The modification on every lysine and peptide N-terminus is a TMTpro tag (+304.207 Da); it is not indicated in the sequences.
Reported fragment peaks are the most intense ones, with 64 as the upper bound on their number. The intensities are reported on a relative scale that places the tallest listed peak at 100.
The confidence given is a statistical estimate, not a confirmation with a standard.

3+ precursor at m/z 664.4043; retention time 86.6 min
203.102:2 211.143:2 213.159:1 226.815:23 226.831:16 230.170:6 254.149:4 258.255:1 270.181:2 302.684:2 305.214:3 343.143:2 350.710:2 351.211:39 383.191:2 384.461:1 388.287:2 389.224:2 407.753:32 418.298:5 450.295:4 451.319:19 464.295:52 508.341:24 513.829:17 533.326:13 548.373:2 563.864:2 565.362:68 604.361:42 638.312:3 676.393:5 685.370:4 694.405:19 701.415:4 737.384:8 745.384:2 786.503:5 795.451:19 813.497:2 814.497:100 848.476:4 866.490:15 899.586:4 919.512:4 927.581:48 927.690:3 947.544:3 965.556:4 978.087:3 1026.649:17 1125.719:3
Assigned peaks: int(PL) 211.143 | int(IV) 213.159 | int(VVA) 270.181 | tag ion 305.214 | y5-H2O²⁺ 389.224 | b1 418.298 | y1 451.319 | y2 508.341 | b2 533.326 | y3 565.362 | b3 604.361 | y4-H2O 676.393 | y4 694.405 | b4 701.415 | a5 786.503 | y5 795.451 | b5 814.497 | y6-H2O 848.476 | y6 866.490 | a6 899.586 | b6 927.581 | y7-H2O 947.544 | y7 965.556 | b7 1026.649 | b8 1125.719
Hits:
1. LDAPLIVVATQ[+0.9840]GGK (prob. 99%)
Modified residues: deamidation on Q11; Molecular formula: C78[13C]14H157N17[15N]4O26; Theoretical neutral mass: 1990.1960 Da

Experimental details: Peptides were generated by digestion with trypsin. Instrument = Orbitrap Fusion Lumos.